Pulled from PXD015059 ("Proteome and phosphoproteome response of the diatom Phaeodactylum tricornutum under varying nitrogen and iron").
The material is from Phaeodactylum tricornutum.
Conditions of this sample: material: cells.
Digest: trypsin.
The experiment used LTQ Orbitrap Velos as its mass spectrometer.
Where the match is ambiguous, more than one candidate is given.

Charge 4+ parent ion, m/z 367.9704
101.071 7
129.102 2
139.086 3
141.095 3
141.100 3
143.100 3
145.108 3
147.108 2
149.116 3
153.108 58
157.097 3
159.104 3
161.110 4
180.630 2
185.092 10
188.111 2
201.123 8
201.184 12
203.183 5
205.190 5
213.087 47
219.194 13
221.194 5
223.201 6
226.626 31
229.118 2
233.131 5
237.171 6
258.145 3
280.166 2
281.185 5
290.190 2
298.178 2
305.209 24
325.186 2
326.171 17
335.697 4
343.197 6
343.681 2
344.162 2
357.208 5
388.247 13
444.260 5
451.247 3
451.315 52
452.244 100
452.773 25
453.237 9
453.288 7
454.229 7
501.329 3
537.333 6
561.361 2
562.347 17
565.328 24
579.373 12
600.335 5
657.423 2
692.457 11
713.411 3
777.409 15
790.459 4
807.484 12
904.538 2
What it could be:
1. [+304.2054]-M[+15.9949]IPDLQK[+304.2054] (confidence 0.99)
Modified residues: an iTRAQ 8-plex tag on the N-terminus, oxidation on M1 and an iTRAQ 8-plex tag on K7; Formula: C51[13C]14H113N15[15N]2O18S; Explained intensity: 62%; Cleavages seen: 6 of 6; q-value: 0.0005; Taxon: Phaeodactylum tricornutum; Measured neutral mass: 1467.852 Da
Assigned peaks: {"452.244": "b1", "451.315": "y1", "213.087": "int. PD", "452.773": "y5 2+", "565.328": "b2", "305.209": "whole tag", "562.347": "y2-NH3", "326.171": "int. IPD", "777.409": "b4", "579.373": "y2", "807.484": "y4", "692.457": "y3", "185.092": "int. PD-CO", "201.123": "int. DL-CO", "454.229": "int. PDLQ", "101.071": "Q immonium", "537.333": "a2", "444.260": "y5-NH3 2+", "790.459": "y4-NH3", "713.411": "b4-CH4SO", "501.329": "b2-CH4SO", "561.361": "y2-H2O", "290.190": "y2 2+", "229.118": "int. DL", "904.538": "y5"}